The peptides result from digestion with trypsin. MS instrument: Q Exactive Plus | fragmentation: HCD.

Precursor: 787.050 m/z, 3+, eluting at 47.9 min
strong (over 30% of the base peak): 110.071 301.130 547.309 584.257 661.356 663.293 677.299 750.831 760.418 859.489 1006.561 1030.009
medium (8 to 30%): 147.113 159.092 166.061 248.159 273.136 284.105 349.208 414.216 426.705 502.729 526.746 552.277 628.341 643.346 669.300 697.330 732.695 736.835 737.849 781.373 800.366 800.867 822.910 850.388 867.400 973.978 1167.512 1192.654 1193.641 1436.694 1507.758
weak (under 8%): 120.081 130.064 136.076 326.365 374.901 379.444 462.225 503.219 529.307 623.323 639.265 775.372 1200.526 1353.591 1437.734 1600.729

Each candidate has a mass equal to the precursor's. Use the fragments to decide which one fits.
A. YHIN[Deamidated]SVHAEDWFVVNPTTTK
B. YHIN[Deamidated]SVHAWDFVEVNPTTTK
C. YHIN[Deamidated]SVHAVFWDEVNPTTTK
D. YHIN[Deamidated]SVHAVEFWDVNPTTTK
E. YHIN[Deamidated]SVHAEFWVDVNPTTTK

Result: A, YHIN[Deamidated]SVHAEDWFVVNPTTTK. Matching b and y ions: 24 for A, 15 for B, 15 for C, 15 for D and 16 for E.

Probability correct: 0.95
Fragment ions: imm. H 110.071, imm. F 120.081, imm. Y 136.076, y1 147.113, imm. W 159.092, y2 248.159, a2 273.136, b2 301.130, y3 349.208, b3 414.216, b7(2+) 426.705, b8(2+) 462.225, b9(2+) 526.746, y5-H2O 529.307, y5 547.309, b10(2+) 584.257, y6-H2O 643.346, y6 661.356, b11(2+) 677.299, b6-H2O 697.330, y19(3+) 732.695, b12(2+) 750.831, y7 760.418, precursor-NH3(3+) 781.373, b13(2+) 800.366, b13(2+)+i 800.867, y14(2+) 822.910, y8 859.489, y9 1006.561, y18(2+) 1030.009, b10 1167.512, y10 1192.654, b11 1353.591, y12 1436.694, y13 1507.758